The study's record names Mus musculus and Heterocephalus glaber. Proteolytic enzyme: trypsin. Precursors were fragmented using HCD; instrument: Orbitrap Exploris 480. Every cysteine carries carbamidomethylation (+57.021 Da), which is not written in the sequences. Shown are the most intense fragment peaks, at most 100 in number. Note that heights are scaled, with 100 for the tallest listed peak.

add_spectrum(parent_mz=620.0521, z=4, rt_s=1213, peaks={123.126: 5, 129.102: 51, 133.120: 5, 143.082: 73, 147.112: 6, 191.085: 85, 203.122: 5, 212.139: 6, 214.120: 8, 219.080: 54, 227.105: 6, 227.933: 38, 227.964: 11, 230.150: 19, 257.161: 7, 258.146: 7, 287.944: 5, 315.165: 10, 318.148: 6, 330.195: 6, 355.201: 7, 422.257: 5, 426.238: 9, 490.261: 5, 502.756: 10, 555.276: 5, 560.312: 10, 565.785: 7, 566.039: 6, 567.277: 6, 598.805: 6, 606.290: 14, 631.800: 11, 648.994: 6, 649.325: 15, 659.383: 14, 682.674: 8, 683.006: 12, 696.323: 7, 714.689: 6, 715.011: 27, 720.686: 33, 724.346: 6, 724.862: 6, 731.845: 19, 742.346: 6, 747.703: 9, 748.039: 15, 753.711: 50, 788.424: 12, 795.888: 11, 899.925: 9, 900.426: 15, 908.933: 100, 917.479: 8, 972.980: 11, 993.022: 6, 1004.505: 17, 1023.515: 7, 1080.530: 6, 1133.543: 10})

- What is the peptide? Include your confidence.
  SMVNTKPEKAEEESEEVREQK
Match probability: 99%

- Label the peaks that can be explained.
  147.112 y1, 560.312 y4, 659.383 y5, 330.195 y5^2, 788.424 y6, 917.479 y7, 1004.505 y8, 502.756 y8^2, 1133.543 y9, 567.277 y9^2, 631.800 y10^2, 696.323 y11^2, 731.845 y12^2, 795.888 y13^2, 908.933 y15^2, 606.290 y15^3, 972.980 y16^2, 648.994 y16^3, 1023.515 y17^2, 682.674 y17^3, 1080.530 y18^2, 720.686 y18^3, 753.711 y19^3, 219.080 b2, 318.148 b3, 129.102 y1-H2O, 257.161 y2-H2O, 258.146 y2-NH3, 899.925 y15-H2O^2, 191.085 a2, 212.139 internal TK-H2O, 214.120 internal VN, 227.105 internal PE, 230.150 internal TK, 315.165 internal VNT, 355.201 internal KPE, 426.238 internal PEKA, 555.276 internal PEKAE, 683.006 y17^3 isotope, 900.426 y15-H2O^2 isotope

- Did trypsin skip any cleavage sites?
  Uncut after K9 and R18; total 2.

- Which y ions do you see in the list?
  y1, y4, y5, y6, y7, y8, y9, y10, y11, y12, y13, y15, y16, y17, y18 and y19.

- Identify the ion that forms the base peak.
  Peak m/z 908.933 -> y15^2: the last 15 residues (PEKAEEESEEVREQK), charge 2+.